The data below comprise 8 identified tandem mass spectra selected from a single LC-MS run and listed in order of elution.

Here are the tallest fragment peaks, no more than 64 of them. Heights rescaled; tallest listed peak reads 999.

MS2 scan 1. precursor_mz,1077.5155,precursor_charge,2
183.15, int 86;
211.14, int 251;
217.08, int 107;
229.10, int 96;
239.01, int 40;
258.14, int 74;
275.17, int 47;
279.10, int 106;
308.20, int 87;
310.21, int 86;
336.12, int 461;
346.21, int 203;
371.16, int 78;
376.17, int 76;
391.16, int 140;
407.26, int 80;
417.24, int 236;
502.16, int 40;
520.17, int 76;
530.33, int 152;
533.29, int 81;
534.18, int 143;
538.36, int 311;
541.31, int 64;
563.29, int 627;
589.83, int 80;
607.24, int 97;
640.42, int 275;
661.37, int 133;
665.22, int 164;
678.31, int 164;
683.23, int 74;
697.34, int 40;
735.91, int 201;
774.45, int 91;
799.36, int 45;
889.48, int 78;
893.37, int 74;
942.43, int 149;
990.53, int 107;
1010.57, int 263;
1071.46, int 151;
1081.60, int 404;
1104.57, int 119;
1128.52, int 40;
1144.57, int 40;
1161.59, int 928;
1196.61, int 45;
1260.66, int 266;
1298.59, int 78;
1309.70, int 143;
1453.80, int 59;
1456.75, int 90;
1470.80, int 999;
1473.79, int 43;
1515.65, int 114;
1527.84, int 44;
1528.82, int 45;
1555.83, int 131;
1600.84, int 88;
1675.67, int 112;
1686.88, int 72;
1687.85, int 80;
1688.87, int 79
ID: YDGMSEPLVGNTDLMLAAQK via the M+1 peak 0.99
Explained intensity: 52% | Bond coverage: 15 of 19 | Protein match: Ankyrin repeat protein 1 (GL50803_005188, A8B595)
Fragment assignments:
| m/z | ion |
|---|---|
| 183.15 | int PL-CO |
| 211.14 | int PL |
| 217.08 | int SE |
| 258.14 | y2-NH3 |
| 275.17 | y2 |
| 279.10 | b2 |
| 310.21 | int PLV |
| 336.12 | b3 |
| 346.21 | y3 |
| 417.24 | y4 |
| 530.33 | y5 |
| 661.37 | y6 |
| 665.22 | b6-H2O |
| 683.23 | b6 |
| 735.91 | y14^2+ |
| 774.45 | y7 |
| 889.48 | y8 |
| 893.37 | b8 |
| 990.53 | y9 |
| 1104.57 | y10 |
| 1144.57 | y11-NH3 |
| 1161.59 | y11 |
| 1260.66 | y12 |
| 1470.80 | y14 |
| 1686.88 | y16 |

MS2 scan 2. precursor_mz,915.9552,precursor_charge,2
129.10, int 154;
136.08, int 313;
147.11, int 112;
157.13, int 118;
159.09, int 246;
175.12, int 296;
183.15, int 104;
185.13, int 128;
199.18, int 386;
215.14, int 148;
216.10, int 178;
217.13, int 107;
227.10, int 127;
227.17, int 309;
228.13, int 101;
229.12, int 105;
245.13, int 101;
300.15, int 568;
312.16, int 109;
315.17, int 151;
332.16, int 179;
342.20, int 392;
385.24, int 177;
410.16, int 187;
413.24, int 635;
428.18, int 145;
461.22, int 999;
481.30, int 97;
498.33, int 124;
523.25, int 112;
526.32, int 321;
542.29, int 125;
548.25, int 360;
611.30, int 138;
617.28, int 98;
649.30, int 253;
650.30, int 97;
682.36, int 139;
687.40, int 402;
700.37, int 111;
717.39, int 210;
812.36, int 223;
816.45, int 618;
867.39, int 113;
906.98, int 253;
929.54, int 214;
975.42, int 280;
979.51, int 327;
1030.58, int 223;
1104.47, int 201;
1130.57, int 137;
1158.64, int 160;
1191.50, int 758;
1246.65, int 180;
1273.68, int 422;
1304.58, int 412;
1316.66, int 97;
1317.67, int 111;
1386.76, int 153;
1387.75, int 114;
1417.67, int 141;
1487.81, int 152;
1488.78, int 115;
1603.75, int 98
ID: LLDALLSEYYTSPGC(cam)K via the M+1 peak 0.99
Explained intensity: 51% | Bond coverage: 12 of 15 | Protein match: Outer-arm dynein beta (GL50803_0017243A, A0A644F2E5)
Fragment assignments:
| m/z | ion |
|---|---|
| 129.10 | y1-H2O |
| 136.08 | imm Y |
| 147.11 | y1 |
| 157.13 | int AL-CO |
| 185.13 | int AL |
| 199.18 | a2 |
| 227.17 | b2 |
| 229.12 | int LD |
| 300.15 | int LDA |
| 342.20 | b3 |
| 385.24 | a4 |
| 413.24 | b4 |
| 461.22 | y4 |
| 498.33 | a5 |
| 526.32 | b5 |
| 548.25 | y5 |
| 649.30 | y6 |
| 812.36 | y7 |
| 975.42 | y8 |
| 1104.47 | y9 |
| 1191.50 | y10 |
| 1304.58 | y11 |
| 1417.67 | y12 |

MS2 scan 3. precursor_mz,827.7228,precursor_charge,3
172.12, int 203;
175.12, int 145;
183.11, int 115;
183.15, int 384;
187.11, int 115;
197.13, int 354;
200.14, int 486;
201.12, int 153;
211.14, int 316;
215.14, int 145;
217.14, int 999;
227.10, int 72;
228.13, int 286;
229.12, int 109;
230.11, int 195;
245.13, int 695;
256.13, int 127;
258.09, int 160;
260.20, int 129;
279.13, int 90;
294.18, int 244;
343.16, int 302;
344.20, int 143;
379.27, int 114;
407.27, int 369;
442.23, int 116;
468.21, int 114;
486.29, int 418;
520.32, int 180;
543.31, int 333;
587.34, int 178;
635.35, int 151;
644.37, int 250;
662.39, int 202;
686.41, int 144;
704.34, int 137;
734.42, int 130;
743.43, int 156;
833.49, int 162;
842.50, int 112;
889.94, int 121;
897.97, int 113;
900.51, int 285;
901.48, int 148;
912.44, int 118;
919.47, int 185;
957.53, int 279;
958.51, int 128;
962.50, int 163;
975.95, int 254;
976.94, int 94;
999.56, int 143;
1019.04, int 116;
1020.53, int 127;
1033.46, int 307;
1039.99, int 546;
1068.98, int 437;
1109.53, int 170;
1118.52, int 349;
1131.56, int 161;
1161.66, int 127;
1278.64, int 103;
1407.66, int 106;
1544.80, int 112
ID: MIVADGDEEDEDAEKVVDVVFR via the M+1 peak 0.99
Explained intensity: 32% | Bond coverage: 11 of 21 | Protein match: Translationally controlled tumor protein-like protein (GL50803_006242, A8BBN6)
Fragment assignments:
| m/z | ion |
|---|---|
| 175.12 | y1 |
| 217.14 | a2 |
| 245.13 | b2 |
| 343.16 | int VADG |
| 344.20 | b3 |
| 520.32 | y4 |
| 635.35 | y5 |
| 734.42 | y6 |
| 833.49 | y7 |
| 889.94 | y15^2+ |
| 975.95 | y17^2+ |
| 1033.46 | y18^2+ |
| 1068.98 | y19^2+ |
| 1118.52 | y20^2+ |
| 1161.66 | y10 |

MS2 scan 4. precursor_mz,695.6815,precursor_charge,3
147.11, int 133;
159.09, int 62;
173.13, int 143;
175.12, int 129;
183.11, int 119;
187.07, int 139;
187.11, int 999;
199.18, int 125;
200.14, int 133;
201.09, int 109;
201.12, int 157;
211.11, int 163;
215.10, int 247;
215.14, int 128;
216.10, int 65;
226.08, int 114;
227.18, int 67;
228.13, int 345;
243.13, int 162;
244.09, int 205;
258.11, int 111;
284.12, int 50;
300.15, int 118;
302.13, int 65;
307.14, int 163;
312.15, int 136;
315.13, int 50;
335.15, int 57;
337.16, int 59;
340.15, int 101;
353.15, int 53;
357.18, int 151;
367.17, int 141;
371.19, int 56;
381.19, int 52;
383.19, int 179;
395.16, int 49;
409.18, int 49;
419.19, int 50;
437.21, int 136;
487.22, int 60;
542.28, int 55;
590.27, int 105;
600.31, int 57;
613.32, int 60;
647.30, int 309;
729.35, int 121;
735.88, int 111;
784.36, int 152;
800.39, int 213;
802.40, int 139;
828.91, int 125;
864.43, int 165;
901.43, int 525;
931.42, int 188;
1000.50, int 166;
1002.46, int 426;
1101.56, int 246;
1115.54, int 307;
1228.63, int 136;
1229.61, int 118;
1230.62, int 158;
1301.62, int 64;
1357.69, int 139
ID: INEAGELELIAFHGPWC(cam)K via the M+1 peak 0.99
Explained intensity: 37% | Bond coverage: 13 of 17 | Protein match: Thioredoxin (GL50803_003910, A8B5E9)
Fragment assignments:
| m/z | ion |
|---|---|
| 147.11 | y1 |
| 159.09 | imm W |
| 200.14 | a2 |
| 211.11 | b2-NH3 |
| 228.13 | b2 |
| 258.11 | int EAG |
| 300.15 | int GEL |
| 307.14 | y2 |
| 315.13 | int NEA |
| 340.15 | b3-NH3 |
| 357.18 | b3 |
| 371.19 | int AGEL |
| 590.27 | y4 |
| 647.30 | y5 |
| 735.88 | y12^2+ |
| 784.36 | y6 |
| 828.91 | y14^2+ |
| 864.43 | y15^2+ |
| 931.42 | y7 |
| 1002.46 | y8 |
| 1115.54 | y9 |
| 1228.63 | y10 |

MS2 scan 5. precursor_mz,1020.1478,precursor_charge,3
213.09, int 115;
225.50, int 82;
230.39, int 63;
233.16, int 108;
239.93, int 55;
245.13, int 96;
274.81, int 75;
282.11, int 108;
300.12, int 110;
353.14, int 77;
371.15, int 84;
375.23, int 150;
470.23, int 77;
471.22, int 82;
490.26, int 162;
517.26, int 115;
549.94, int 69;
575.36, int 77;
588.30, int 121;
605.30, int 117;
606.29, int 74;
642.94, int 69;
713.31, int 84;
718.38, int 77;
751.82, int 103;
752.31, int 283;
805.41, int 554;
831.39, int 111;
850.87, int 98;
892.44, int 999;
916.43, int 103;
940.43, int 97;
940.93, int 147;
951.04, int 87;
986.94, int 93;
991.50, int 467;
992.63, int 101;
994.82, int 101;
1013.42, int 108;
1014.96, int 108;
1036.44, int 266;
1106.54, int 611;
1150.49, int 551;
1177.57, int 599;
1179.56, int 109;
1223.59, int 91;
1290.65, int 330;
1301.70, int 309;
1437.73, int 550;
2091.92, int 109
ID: KFC(cam)DEN(deam)GIANPDSAVFLADVSSIDDLSR via the M+2 peak 0.90
Explained intensity: 69% | Bond coverage: 13 of 27 | Protein match: Ankyrin repeat protein 1 (GL50803_0041212, A0A644EYT1)
Fragment assignments:
| m/z | ion |
|---|---|
| 213.09 | int PD |
| 282.11 | int PDS-H2O |
| 300.12 | int PDS |
| 371.15 | int PDSA |
| 375.23 | y3 |
| 490.26 | y4 |
| 605.30 | y5 |
| 718.38 | y6 |
| 751.82 | b14-H2O^2+ |
| 752.31 | b14-NH3^2+ |
| 805.41 | y7 |
| 892.44 | y8 |
| 940.43 | b17^2+ |
| 940.93 | b17^2+ M+1 |
| 991.50 | y9 |
| 1036.44 | b9 |
| 1106.54 | y10 |
| 1150.49 | b10 |
| 1177.57 | y11 |
| 1290.65 | y12 |
| 1437.73 | y13 |

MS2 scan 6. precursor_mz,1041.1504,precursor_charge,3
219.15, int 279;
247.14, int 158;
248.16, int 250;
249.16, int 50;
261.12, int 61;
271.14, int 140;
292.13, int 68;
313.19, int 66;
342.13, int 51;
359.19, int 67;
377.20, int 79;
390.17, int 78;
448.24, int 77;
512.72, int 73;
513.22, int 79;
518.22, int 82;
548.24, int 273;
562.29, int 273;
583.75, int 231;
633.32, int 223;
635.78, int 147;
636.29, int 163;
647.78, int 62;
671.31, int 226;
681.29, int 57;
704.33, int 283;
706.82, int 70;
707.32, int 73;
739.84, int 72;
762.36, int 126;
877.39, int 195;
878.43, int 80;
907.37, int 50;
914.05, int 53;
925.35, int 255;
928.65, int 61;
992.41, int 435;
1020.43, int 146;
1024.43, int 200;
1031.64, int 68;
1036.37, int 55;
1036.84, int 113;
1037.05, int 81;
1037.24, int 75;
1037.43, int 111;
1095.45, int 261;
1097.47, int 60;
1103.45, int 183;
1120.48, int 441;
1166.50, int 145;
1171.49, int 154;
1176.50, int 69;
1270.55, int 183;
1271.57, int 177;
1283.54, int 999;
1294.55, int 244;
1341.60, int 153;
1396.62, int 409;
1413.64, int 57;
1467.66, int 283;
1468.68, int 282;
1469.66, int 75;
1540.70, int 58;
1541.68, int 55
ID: FVPYEQYEDVAAQLAIYQDDEANAETK via the M+1 peak 0.99
Explained intensity: 54% | Bond coverage: 17 of 26 | Protein match: Spindle pole protein (GL50803_0021444, A8BED1)
Fragment assignments:
| m/z | ion |
|---|---|
| 219.15 | a2 |
| 247.14 | b2 |
| 248.16 | y2 |
| 261.12 | int PY |
| 271.14 | int AAQ |
| 292.13 | int QY |
| 313.19 | int AQL |
| 359.19 | y3-H2O |
| 377.20 | y3 |
| 390.17 | int PYE |
| 448.24 | y4 |
| 518.22 | int PYEQ |
| 562.29 | y5 |
| 633.32 | y6 |
| 762.36 | y7 |
| 877.39 | y8 |
| 992.41 | y9 |
| 1103.45 | y10-NH3 |
| 1120.48 | y10 |
| 1171.49 | b9 |
| 1270.55 | b10 |
| 1283.54 | y11 |
| 1341.60 | b11 |
| 1396.62 | y12 |
| 1467.66 | y13 |
| 1540.70 | b13 |

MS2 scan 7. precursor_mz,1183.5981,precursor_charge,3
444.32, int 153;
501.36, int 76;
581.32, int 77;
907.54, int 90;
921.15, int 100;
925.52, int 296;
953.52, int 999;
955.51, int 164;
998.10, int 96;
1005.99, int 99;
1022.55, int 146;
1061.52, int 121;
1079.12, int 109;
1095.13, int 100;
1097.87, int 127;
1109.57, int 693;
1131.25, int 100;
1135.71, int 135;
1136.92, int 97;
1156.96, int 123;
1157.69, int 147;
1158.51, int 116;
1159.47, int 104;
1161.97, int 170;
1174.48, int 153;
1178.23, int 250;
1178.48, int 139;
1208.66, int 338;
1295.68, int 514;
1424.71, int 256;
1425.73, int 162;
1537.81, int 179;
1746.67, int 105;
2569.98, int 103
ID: ANRPISSNIPMNANDLETALESVSDYNSVALLK via the M+2 peak 0.90
Explained intensity: 42% | Bond coverage: 6 of 32 | Protein match: Uridine kinase (GL50803_0016549, A8BIZ7)
Fragment assignments:
| m/z | ion |
|---|---|
| 444.32 | y4 |
| 925.52 | a9 |
| 953.52 | b9 |
| 1022.55 | y9 |
| 1109.57 | y10 |
| 1208.66 | y11 |
| 1537.81 | y14 |

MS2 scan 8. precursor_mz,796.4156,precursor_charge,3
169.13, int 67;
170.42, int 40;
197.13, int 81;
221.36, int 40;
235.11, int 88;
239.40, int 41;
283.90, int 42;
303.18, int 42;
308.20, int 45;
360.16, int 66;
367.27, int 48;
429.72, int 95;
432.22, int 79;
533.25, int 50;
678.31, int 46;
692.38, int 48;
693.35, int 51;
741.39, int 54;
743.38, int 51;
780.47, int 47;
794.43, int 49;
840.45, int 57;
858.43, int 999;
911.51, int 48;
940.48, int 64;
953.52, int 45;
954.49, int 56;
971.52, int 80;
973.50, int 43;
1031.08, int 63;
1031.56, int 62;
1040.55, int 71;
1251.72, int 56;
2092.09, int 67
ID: DFPVYPGINVAELLPTLDEAGR via the M+1 peak 0.90
Explained intensity: 62% | Bond coverage: 6 of 21 | Protein match: cyclin-dependent kinase (GL50803_0016802, A8B2A9)
Fragment assignments:
| m/z | ion |
|---|---|
| 169.13 | int PV-CO |
| 197.13 | int PV |
| 235.11 | a2 |
| 303.18 | y3 |
| 360.16 | b3 |
| 429.72 | y8^2+ |
| 432.22 | y4 |
| 692.38 | y13^2+ |
| 743.38 | y7-H2O |
| 858.43 | y8 |
| 953.52 | y9-H2O |
| 954.49 | y9-NH3 |
| 971.52 | y9 |

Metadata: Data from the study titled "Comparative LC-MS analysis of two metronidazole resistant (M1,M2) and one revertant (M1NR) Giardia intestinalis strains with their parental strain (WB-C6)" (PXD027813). The sample comes from Giardia lamblia ATCC 50803. Conditions of this sample: material: trophozoite cells; medium: TYI-S-33; strain: WB-C6; genotype: parental, metronidazole sensitive. The protease here was trypsin. MS2 spectra: HCD, acquired on Q Exactive Plus.